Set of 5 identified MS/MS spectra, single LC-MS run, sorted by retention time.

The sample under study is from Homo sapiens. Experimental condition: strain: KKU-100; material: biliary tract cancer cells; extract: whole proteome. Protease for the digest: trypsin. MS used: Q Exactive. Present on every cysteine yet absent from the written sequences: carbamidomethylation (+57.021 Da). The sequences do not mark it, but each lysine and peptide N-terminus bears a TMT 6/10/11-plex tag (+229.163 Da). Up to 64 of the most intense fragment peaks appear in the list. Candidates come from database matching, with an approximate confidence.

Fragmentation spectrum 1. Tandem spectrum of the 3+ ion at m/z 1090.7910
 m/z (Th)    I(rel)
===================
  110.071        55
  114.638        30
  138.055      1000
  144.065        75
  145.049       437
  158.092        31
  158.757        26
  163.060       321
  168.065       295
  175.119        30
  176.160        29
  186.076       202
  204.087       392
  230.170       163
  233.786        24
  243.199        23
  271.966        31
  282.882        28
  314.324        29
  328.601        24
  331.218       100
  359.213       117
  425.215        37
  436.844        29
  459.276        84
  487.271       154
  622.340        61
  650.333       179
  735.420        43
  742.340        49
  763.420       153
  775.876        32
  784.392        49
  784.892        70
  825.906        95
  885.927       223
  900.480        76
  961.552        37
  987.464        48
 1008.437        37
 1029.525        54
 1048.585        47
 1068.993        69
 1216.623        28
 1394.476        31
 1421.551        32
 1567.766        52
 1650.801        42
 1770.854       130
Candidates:
1) EQYIHEN[Glycan:HexNAc2Hex8]YSR (probable)
Intensity explained: 72%
Ion assignments:
imm H	110.071
HexNAc fragment	138.055
HexNAc fragment	144.065
y1-NH3	158.092
HexNAc-2H2O	168.065
y1	175.119
HexNAc-H2O	186.076
HexNAc	204.087
tag ion	230.170
a1	331.218
b1	359.213
y3	425.215
a2	459.276
b2	487.271
a3	622.340
b3	650.333
a4	735.420
b4	763.420
Y0++	784.392
Y0++ isotope	784.892
Y1++	885.927
b5	900.480
Y2++	987.464
b6	1029.525
Y0	1567.766
Y1	1770.854

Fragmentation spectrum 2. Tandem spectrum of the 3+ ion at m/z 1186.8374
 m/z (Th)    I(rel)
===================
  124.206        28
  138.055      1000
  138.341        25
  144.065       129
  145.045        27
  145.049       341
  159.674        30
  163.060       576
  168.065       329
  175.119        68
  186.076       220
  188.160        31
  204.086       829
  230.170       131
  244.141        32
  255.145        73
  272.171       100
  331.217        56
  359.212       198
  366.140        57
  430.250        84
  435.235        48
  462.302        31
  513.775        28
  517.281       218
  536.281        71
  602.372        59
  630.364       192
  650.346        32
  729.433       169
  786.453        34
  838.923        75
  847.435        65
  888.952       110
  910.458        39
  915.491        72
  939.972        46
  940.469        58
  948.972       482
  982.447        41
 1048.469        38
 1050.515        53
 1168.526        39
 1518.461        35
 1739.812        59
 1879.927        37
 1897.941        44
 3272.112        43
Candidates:
1) EASIVGEN[Glycan:HexNAc2Hex9]ETYPR (probable)
Intensity explained: 72%
Ion assignments:
HexNAc fragment	138.055
HexNAc fragment	144.065
HexNAc-2H2O	168.065
y1	175.119
HexNAc-H2O	186.076
HexNAc	204.086
tag ion	230.170
y2-NH3	255.145
y2	272.171
a1	331.217
b1	359.212
HexHexNAc	366.140
b2	430.250
y3	435.235
b3	517.281
y4	536.281
a4	602.372
b4	630.364
b5	729.433
b6	786.453
Y0++	847.435
b7	915.491
Y1++	948.972
Y2++	1050.515

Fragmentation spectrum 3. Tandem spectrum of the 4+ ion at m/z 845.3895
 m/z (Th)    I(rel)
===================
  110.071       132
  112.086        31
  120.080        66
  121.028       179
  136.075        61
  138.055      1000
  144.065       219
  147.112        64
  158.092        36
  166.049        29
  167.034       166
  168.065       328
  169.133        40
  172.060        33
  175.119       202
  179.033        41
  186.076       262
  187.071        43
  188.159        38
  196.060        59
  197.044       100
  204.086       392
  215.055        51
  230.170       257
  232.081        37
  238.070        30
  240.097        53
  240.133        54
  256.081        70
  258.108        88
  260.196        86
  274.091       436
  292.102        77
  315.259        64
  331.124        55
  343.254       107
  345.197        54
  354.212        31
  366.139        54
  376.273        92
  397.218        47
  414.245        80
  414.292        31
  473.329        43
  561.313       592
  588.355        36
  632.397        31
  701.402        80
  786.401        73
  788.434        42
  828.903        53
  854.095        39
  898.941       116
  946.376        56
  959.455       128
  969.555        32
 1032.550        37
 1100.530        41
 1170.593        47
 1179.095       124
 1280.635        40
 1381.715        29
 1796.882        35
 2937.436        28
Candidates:
1) LAGTESPVREEPGEDFPAAR, carrying O-linked sugar of composition HexNAc2Hex2NeuAc1 (+1021.360 Da) at an undetermined site (probable)
Ion assignments:
imm R-NH3	112.086
imm F	120.080
HexNAc fragment	138.055
HexNAc fragment	144.065
y1-NH3	158.092
HexNAc-2H2O	168.065
y1	175.119
HexNAc-H2O	186.076
internal GE	187.071
HexNAc	204.086
tag ion	230.170
internal PAA	240.133
NeuAc-H2O	274.091
NeuAc	292.102
a1	315.259
b1	343.254
HexHexNAc	366.139
y4-NH3	397.218
y4	414.245
b2	414.292
y5	561.313
b5	701.402
Y0+++	786.401
b6	788.434
y15++	828.903
Y1+++	854.095
b15++	898.941
y9	959.455
Y0++	1179.095
Y1++	1280.635
b11-NH3	1381.715
b15	1796.882

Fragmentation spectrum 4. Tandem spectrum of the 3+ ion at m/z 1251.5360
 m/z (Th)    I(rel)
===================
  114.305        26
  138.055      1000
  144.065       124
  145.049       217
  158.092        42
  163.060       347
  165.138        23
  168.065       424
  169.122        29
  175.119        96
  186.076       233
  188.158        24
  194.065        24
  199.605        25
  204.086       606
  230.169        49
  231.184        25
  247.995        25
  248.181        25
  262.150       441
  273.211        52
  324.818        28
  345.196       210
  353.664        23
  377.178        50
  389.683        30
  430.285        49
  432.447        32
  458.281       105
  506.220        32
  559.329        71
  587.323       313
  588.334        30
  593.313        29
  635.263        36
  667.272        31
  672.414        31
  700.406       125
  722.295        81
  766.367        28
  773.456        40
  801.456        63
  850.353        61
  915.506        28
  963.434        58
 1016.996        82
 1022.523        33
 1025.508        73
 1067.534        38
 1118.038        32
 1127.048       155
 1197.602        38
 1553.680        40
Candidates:
1) DLEITN[Glycan:HexNAc2Hex8]ATLQSEEDSR (probable)
Intensity explained: 77%
Ion assignments:
HexNAc fragment	138.055
HexNAc fragment	144.065
y1-NH3	158.092
HexNAc-2H2O	168.065
y1	175.119
HexNAc-H2O	186.076
HexNAc	204.086
tag ion	230.169
y2	262.150
b1	345.196
y3	377.178
a2	430.285
b2	458.281
y4	506.220
a3	559.329
b3	587.323
y5	635.263
a4	672.414
b4	700.406
y6	722.295
a5	773.456
b5	801.456
y7	850.353
y8	963.434
Y0++	1025.508
Y1++	1127.048

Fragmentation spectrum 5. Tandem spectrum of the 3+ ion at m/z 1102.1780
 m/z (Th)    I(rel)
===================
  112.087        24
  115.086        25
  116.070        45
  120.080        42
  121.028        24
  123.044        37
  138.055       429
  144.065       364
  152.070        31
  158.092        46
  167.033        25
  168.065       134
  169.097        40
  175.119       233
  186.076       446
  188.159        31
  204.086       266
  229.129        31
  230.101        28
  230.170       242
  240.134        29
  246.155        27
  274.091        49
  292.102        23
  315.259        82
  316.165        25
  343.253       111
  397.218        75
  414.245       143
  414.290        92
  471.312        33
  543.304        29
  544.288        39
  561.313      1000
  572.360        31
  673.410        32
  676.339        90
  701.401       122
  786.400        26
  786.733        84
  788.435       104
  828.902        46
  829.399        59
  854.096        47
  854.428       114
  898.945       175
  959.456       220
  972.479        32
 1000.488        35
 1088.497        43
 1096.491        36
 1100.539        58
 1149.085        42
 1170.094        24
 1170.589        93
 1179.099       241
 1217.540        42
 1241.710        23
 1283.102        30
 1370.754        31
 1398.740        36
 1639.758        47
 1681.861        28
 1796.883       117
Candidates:
1) LAGTESPVREEPGEDFPAAR plus O-linked sugar of composition HexNAc1Hex1NeuAc2 (+947.323 Da), site not determined (probable)
Ion assignments:
imm R-NH3	112.087
imm F	120.080
HexNAc fragment	138.055
HexNAc fragment	144.065
y1-NH3	158.092
HexNAc-2H2O	168.065
internal PA	169.097
y1	175.119
HexNAc-H2O	186.076
HexNAc	204.086
y2-NH3	229.129
tag ion	230.170
internal PAA	240.134
y2	246.155
NeuAc-H2O	274.091
NeuAc	292.102
a1	315.259
internal FPA	316.165
b1	343.253
y4-NH3	397.218
y4	414.245
b2	414.290
b3	471.312
y5-NH3	544.288
y5	561.313
b4	572.360
a5	673.410
y6	676.339
b5	701.401
Y0+++	786.400
b6	788.435
y15++	828.902
y15++ isotope	829.399
Y1+++	854.096
Y1+++ isotope	854.428
b15++	898.945
y9	959.456
b16++	972.479
y10	1088.497
Y0++	1179.099
y11	1217.540
b11	1398.740
y15-NH3	1639.758
b14	1681.861
b15	1796.883